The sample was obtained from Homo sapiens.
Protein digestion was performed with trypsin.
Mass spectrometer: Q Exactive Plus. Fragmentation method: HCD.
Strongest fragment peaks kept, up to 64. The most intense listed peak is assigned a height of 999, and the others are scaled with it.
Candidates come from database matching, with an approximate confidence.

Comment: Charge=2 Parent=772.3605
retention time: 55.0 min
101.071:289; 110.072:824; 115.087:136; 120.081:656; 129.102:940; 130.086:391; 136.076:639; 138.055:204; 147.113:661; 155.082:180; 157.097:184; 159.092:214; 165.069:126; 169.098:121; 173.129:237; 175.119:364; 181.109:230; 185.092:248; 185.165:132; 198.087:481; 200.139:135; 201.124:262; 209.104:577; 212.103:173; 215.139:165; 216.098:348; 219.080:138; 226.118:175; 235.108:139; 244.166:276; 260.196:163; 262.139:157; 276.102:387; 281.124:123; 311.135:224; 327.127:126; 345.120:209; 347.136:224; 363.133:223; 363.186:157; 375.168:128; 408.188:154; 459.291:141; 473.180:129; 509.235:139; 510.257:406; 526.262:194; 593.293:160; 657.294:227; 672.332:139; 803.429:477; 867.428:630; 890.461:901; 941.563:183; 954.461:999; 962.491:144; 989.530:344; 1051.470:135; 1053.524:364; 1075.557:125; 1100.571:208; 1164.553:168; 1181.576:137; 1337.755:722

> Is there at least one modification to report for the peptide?
Reportable modification: yes; oxidation on M4 and oxidation on M10.

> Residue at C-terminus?
It is lysine (K).

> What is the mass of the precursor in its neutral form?
Taking the proton mass 1.00728 off the m/z and then multiplying by 2 gives 1542.706 Da.

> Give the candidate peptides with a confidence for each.
GSAM[+15.9949]QVSPLM[+15.9949]FTDK
Probability correct: 99%

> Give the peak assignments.
954.461: y_8 | 129.102: y_1-H2O | 890.461: y_8-CH4SO | 147.113: y_1 | 120.081: imm(F) | 867.428: y_7 | 198.087: b_3-H2O | 803.429: y_7-CH4SO | 510.257: y_4 | 130.086: y_1-NH3 | 1053.524: y_9 | 216.098: b_3 | 989.530: y_9-CH4SO | 101.071: imm(Q) | 657.294: y_5 | 347.136: AM[+15.9949]Q internal | 363.133: b_4 | 345.120: b_4-H2O | 526.262: b_6-CH4SO | 1164.553: y_10-NH3 | 593.293: y_5-CH4SO | 262.139: y_2 | 363.186: y_3 | 473.180: b_5-H2O | 375.168: M[+15.9949]QV internal

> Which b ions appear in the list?
b3 and b4.